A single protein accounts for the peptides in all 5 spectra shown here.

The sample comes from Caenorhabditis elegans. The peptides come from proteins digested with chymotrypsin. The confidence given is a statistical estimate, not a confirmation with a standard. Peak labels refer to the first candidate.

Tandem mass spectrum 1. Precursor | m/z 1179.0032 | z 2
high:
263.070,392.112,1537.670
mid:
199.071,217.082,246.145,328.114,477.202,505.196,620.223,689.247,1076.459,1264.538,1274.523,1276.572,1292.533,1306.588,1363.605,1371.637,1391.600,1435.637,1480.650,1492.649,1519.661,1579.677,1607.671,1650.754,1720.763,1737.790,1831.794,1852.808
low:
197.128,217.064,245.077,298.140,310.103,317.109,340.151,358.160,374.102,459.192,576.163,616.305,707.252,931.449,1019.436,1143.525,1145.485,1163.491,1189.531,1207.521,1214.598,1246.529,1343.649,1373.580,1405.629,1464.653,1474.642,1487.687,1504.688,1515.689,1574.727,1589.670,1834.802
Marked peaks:
- 199.071: b2-CH4SO
- 217.082: SE internal
- 245.077: DE internal
- 246.145: y2
- 263.070: b2
- 317.109: SGGD internal
- 328.114: b3-CH4SO
- 358.160: y3-NH3
- 374.102: b3-H2O
- 392.112: b3
- 477.202: a4
- 505.196: b4
- 620.223: b5
- 689.247: b6-H2O
- 707.252: b6
- 1143.525: b11-CH4SO
- 1207.521: b11
- 1306.588: b12
- 1371.637: b13-CH4SO
- 1435.637: b13
- 1464.653: a14
- 1474.642: b14-H2O
- 1480.650: y15
- 1492.649: b14
- 1515.689: b15-CH4SO
- 1519.661: y16-H2O
- 1537.670: y16
- 1579.677: b15
- 1650.754: y17
- 1720.763: y18-NH3
- 1737.790: y18
- 1831.794: b19-CH4SO
- 1834.802: y19-H2O
- 1852.808: y19
Likeliest peptide: M[Oxidation]DEIDSIGSSRVEGSSGGDSEVQ (prob. 0.99)

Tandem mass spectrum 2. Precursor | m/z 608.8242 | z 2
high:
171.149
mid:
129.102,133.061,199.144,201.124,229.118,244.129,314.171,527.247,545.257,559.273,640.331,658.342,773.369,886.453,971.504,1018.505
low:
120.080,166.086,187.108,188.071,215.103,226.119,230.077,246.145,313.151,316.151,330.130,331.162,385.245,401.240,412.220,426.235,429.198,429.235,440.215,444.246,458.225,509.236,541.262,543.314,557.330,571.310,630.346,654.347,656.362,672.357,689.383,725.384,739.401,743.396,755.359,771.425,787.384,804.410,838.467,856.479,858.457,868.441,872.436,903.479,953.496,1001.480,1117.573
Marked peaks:
- 133.061: y1
- 171.149: a2
- 187.108: VD-CO internal
- 199.144: b2
- 201.124: SI internal
- 215.103: VD internal
- 229.118: y2-NH3
- 244.129: DK internal
- 246.145: y2
- 313.151: DKS-H2O internal
- 314.171: b3
- 316.151: SID internal
- 330.130: DVD internal
- 331.162: DKS internal
- 429.198: VDVD internal
- 429.235: SIDI internal
- 444.246: DKSI internal
- 458.225: DVDK internal
- 656.362: b6
- 672.357: y6-NH3
- 689.383: y6
- 725.384: b7-H2O
- 743.396: b7
- 787.384: y7-NH3
- 804.410: y7
- 838.467: b8-H2O
- 856.479: b8
- 886.453: y8-NH3
- 903.479: y8
- 953.496: b9-H2O
- 971.504: b9
- 1001.480: y9-NH3
- 1018.505: y9
- 1117.573: y10
Likeliest peptide: VVDVDKSIDIN (prob. 0.99)

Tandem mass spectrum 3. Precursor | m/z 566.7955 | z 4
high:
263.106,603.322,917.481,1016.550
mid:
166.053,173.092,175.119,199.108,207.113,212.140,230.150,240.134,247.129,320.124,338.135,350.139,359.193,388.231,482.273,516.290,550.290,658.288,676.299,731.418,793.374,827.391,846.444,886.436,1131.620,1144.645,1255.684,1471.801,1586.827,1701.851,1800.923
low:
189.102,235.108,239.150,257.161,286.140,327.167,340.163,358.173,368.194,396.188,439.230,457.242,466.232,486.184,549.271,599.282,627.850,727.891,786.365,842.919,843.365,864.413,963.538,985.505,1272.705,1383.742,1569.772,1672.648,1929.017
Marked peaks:
- 175.119: y1
- 207.113: a2
- 212.140: TK-H2O internal
- 230.150: TK internal
- 235.108: b2
- 257.161: y2-NH3
- 286.140: VAD internal
- 388.231: y3
- 516.290: y4
- 603.322: y5
- 627.850: y11-H2O 2+
- 727.891: y13-NH3 2+
- 731.418: y6
- 793.374: b7
- 842.919: y15-NH3 2+
- 846.444: y7
- 864.413: b8
- 917.481: y8
- 1016.550: y9
- 1144.645: y10
- 1255.684: y11-NH3
- 1272.705: y11
- 1383.742: y12-NH3
- 1471.801: y13
- 1586.827: y14
- 1701.851: y15
- 1800.923: y16
- 1929.017: y17
Likeliest peptide: FSTKVDDAQQKVADKSQNVR (prob. 0.99)

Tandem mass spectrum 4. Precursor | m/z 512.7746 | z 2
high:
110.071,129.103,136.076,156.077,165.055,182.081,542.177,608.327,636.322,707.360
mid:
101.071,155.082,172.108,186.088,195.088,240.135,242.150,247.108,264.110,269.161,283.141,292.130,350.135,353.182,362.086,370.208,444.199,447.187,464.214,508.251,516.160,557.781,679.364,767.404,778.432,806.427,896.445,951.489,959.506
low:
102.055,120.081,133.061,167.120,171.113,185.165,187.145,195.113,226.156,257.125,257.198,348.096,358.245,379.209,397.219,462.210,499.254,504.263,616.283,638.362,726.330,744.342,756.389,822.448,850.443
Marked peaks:
- 101.071: imm. Q
- 102.055: imm. E
- 110.071: imm. H
- 156.077: y1
- 240.135: b2-H2O
- 269.161: y2
- 379.209: y3-H2O
- 397.219: y3
- 504.263: precursor-NH3 2+
- 508.251: y4-NH3
- 638.362: y5
- 756.389: b6
- 767.404: y6
- 896.445: y7
Likeliest peptide: KEELQQLH (prob. 0.99)

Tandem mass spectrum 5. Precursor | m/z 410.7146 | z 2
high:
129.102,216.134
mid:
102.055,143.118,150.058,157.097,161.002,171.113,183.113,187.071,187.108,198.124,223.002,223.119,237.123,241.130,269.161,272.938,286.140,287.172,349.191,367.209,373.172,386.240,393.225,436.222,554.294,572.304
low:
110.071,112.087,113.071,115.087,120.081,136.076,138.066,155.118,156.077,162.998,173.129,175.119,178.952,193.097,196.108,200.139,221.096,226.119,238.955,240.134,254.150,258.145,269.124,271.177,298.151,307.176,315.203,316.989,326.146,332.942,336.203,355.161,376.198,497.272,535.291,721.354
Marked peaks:
- 102.055: imm. E
- 129.102: a2
- 150.058: y1
- 157.097: b2
- 221.096: y2
- 258.145: a3
- 269.161: SKA-H2O internal
- 286.140: b3
- 287.172: SKA internal
- 315.203: VSK internal
- 349.191: y3
- 373.172: GEVS internal
- 386.240: VSKA internal
- 436.222: y4
- 535.291: y5
- 721.354: y7
Likeliest peptide: VGEVSKAM (prob. 0.99)

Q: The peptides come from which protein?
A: 26S proteasome regulatory subunit 8 (rpt-6, Q9XTT9).

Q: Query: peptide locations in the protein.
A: FSTKVDDAQQKVADKSQNVR (34-53), KEELQQLH (70-77), VGEVSKAM (83-90), VVDVDKSIDIN (106-116), MDEIDSIGSSRVEGSSGGDSEVQ (258-280).

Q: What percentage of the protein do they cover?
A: 17% (70 of 416 residues).